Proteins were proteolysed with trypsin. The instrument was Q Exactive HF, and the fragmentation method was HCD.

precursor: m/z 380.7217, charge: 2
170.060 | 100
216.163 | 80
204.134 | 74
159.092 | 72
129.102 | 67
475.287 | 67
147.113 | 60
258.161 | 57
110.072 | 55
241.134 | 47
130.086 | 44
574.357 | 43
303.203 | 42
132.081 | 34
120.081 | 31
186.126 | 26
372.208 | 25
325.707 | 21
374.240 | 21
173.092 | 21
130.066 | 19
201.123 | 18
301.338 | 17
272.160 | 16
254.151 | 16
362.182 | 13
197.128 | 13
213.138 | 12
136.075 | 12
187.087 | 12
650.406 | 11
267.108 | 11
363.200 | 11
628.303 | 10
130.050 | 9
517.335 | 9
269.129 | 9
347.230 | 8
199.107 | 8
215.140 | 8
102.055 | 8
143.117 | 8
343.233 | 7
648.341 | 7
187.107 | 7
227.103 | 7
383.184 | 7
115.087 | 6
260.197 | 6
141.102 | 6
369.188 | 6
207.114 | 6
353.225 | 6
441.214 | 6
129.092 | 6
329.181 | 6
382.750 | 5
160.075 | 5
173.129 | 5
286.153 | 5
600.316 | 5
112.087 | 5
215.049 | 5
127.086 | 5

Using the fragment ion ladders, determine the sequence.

A neutral mass of 759.429 Da follows from the precursor at m/z 380.7217 with charge 2+.

y series read C-terminus first; origin at water plus a proton (19.018):
y1 147.113: +128.095 = K
y2 204.134: +57.021 = G
y3 303.203: +99.069 = V
y4 374.240: +71.037 = A
y5 475.287: +101.047 = T
y6 574.357: +99.070 = V
How far from the last y ion to MH+? 186.08 = W

The matched peptide reads WVTAVGK and has a calculated mass of 759.428 Da.

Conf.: near certain, 99%
Explained peaks: y1-18 (129.102); y1-17 (130.086); y1 (147.113); W immonium (159.092); y2-18 (186.126); y2-17 (187.107); y2 (204.134); VTA-18 internal (254.151); a2 (258.161); VTA internal (272.160); b2 (286.153); y3 (303.203); TAVG internal (329.181); precursor-17^2 (372.208); y4 (374.240); y5 (475.287); y6 (574.357)